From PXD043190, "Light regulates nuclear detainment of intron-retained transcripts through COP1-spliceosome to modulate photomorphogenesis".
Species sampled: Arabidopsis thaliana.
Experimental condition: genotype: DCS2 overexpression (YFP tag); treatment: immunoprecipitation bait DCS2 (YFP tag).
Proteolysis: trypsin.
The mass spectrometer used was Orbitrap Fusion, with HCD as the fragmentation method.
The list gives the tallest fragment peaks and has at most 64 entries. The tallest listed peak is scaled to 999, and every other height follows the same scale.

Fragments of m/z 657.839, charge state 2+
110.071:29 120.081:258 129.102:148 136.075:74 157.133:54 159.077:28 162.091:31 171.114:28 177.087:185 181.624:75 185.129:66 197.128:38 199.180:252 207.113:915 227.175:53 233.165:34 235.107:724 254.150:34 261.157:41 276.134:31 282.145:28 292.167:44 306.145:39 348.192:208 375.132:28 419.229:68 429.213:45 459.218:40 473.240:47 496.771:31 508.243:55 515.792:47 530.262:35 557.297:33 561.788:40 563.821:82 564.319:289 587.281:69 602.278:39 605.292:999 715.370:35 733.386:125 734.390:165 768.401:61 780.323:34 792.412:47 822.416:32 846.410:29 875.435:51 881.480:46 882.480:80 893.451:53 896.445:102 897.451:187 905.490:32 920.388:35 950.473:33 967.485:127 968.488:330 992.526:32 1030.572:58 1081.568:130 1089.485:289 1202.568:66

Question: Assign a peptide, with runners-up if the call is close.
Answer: {"SFIAYKPPSFTG": "99%"}

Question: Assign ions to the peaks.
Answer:
605.292,y_6
207.113,a_2
235.107,b_2
120.081,imm(F)
348.192,b_3
177.087,y_2
967.485,y_9
733.386,y_7
896.445,y_8
136.075,imm(Y)
587.281,y_6-H2O
419.229,b_4
185.129,int. IA
508.243,y_5
157.133,int. IA-CO
429.213,int. PPSF
292.167,int. YK
306.145,y_3-H2O
715.370,y_7-H2O
530.262,int. PPSFT
159.077,y_2-H2O
282.145,int. PPS

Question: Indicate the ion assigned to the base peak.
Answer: m/z 605.292 is assigned as y_6, that is, the last 6 residues (PPSFTG), charge 1+.

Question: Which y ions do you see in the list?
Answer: y2, y5, y6, y7, y8 and y9.